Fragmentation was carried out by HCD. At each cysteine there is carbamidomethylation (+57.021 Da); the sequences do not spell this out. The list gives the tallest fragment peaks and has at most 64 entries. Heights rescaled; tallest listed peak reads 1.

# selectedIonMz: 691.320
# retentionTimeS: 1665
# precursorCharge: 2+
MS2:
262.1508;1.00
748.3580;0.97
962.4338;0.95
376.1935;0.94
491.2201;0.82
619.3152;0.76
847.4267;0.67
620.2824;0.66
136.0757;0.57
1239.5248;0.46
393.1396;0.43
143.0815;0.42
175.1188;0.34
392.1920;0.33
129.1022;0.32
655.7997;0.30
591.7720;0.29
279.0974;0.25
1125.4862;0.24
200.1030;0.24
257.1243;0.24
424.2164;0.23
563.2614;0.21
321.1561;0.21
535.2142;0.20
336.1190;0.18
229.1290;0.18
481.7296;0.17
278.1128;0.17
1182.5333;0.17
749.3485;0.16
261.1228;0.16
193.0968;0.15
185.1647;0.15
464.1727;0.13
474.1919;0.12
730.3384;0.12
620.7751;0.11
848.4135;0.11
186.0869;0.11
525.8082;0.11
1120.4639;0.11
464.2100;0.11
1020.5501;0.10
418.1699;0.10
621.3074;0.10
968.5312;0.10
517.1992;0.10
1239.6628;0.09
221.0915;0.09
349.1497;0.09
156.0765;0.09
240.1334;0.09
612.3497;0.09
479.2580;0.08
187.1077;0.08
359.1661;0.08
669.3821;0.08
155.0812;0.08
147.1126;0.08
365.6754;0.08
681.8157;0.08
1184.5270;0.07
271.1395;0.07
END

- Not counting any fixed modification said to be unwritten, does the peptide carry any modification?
  Yep: deamidation on N10.

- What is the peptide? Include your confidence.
  AAGGYDVEKN[Deamidated]NSR
Reliability: 0.90
Other possibilities: AAGGYDVEKNN[Deamidated]SR [0.10]
The site of the modification is ambiguous.

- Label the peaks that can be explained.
  136.0757 (immonium Y) | 143.0815 (b2) | 175.1188 (y1) | 186.0869 (int(AGG)) | 193.0968 (int(GY-CO)) | 200.1030 (b3) | 221.0915 (int(GY)) | 229.1290 (a4) | 257.1243 (b4) | 262.1508 (y2) | 278.1128 (int(GGY)) | 279.0974 (int(YD)) | 336.1190 (int(GYD)) | 349.1497 (int(AGGY)) | 359.1661 (y3-NH3) | 365.6754 (y6-H2O^2+) | 376.1935 (y3) | 393.1396 (int(GGYD)) | 424.2164 (y7^2+) | 474.1919 (y4-NH3) | 481.7296 (y8^2+) | 491.2201 (y4) | 517.1992 (b6-H2O) | 535.2142 (b6) | 563.2614 (y9^2+) | 591.7720 (y10^2+) | 619.3152 (y5) | 620.2824 (y11^2+) | 655.7997 (y12^2+) | 748.3580 (y6) | 847.4267 (y7) | 1182.5333 (y10)

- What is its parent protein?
  Histone H1.5 (H1-5, P16401), residues 70 to 82.

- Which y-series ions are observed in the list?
  y1, y2, y3, y4, y5, y6, y7, y8, y9, y10, y11 and y12.

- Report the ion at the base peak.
  m/z 262.1508 is y2: the last 2 residues (SR), charge 1+.